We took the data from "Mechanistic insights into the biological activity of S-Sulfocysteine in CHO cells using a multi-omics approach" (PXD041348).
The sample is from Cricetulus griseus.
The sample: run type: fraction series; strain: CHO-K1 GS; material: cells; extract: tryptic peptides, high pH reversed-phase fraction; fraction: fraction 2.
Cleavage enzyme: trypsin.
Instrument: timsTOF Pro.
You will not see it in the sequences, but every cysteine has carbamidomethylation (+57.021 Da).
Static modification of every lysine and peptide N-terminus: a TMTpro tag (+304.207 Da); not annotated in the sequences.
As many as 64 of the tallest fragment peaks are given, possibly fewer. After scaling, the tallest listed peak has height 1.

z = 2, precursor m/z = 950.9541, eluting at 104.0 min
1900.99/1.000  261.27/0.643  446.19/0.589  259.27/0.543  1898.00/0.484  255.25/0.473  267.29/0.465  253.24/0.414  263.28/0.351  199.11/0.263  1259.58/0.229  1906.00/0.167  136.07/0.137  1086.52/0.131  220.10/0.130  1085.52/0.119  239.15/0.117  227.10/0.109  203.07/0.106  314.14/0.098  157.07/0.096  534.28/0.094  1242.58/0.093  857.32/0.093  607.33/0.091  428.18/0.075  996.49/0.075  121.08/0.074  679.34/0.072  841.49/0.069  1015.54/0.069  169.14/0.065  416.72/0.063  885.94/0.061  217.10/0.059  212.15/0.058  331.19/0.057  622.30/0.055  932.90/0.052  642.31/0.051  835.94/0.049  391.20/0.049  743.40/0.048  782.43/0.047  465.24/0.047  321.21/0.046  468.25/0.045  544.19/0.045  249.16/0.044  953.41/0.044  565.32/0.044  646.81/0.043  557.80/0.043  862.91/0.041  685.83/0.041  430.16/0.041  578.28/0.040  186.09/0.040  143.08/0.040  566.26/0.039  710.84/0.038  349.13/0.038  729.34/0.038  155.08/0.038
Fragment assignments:
- 446.19: y4
- 1259.58: b9
- 1086.52: b7 13C
- 1085.52: b7
- 203.07: y2-NH3
- 428.18: y4-H2O
- 996.49: b6-H2O
- 679.34: b3
- 642.31: y6
- 465.24: b1
- 349.13: y3
- 729.34: y7
Proposed peptide: CVDTSFASSPVPESN
Estimated probability: 99%
Mods: only the fixed ones
Chemical formula: C74[13C]7H126N18[15N]2O30S
Calculated monoisotopic mass: 1899.8845 Da
Error: +4.8 ppm
Bonds covered: 7 of 14
Observed mass: 1899.894 Da
Specificity: one end was not made by the enzyme
Order not shown by the fragments: V2-D3, T4-A7, P10-V11, E13-N15